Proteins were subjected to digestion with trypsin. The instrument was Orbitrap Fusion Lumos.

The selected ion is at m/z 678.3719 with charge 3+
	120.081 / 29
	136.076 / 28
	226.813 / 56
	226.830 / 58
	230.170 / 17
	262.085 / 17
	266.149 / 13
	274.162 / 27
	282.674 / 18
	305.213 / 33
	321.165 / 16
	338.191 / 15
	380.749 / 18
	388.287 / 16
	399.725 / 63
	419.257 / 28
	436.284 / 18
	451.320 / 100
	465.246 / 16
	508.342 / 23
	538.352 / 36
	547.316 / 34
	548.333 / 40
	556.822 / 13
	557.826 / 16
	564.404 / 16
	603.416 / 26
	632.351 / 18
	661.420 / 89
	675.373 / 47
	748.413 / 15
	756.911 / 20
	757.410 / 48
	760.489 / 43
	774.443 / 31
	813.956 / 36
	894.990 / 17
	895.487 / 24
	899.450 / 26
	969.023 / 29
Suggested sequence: (tmtpro)-TAALVM(ox)NIDDMSK(tmtpro) (fairly confident, 85%); another sequence or form (doubtful, 15%)
Calculated monoisotopic mass: 2032.0830 Da
Precursor error: +5.3 ppm
Neutral mass: 2032.094 Da
Assignments: 451.320 (y1+), 538.352 (y2+), 899.450 (y5+), 548.333 (b3+), 661.420 (b4+), 760.489 (b5+), 305.213 (intact tag)